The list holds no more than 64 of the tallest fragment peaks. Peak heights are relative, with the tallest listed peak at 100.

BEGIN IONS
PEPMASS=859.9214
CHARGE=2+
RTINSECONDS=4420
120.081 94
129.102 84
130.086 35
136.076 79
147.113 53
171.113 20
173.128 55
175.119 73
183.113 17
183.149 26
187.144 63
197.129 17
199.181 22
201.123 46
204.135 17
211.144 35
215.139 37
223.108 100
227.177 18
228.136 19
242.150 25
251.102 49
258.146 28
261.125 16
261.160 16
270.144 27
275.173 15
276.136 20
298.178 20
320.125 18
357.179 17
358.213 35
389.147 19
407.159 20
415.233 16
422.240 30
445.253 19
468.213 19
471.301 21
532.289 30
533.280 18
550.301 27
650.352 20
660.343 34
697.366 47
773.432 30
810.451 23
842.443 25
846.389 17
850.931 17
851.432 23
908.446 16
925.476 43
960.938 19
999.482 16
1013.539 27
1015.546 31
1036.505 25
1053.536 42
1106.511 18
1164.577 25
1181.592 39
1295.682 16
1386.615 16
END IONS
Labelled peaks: 147.113 -> y(1) +K | 275.173 -> y(2) +Q | 422.240 -> y(3) +F | 550.301 -> y(4) +Q | 697.366 -> y(5) +F | 810.451 -> y(6) +I | 925.476 -> y(7) +D | 1053.536 -> y(8) +Q | 1181.592 -> y(9) +Q | 251.102 -> b(2) +SY | 129.102 -> y(1)-H2O | 130.086 -> y(1)-NH3 | 258.146 -> y(2)-NH3 | 532.289 -> y(4)-H2O | 908.446 -> y(7)-NH3 | 1036.505 -> y(8)-NH3 | 1164.577 -> y(9)-NH3 | 320.125 -> b(3)-H2O | 407.159 -> b(4)-H2O | 223.108 -> a(2) | 173.128 -> internal SL-CO | 183.113 -> internal SL-H2O | 201.123 -> internal SL | 242.150 -> internal LQ | 261.160 -> internal IF | 276.136 -> internal FQ | 357.179 -> internal QDI | 120.081 -> imm. F | 136.076 -> imm. Y
Suggested sequence: SYSSLQQDIFQFQK
Est. probability: 0.99
Mods: none
Elemental formula: C78H115N19O25
Explained intensity: 56%
Backbone bonds with an ion: 10 of 13
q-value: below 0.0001
Protein's organism: Mus musculus
Order taken from the database: S1-Y2, S3-L5

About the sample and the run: Source organism: Mus musculus. Sample details: strain: C57BL/6; material: jejunum enterocytes. The proteins were cleaved with trypsin. Fragmentation: HCD.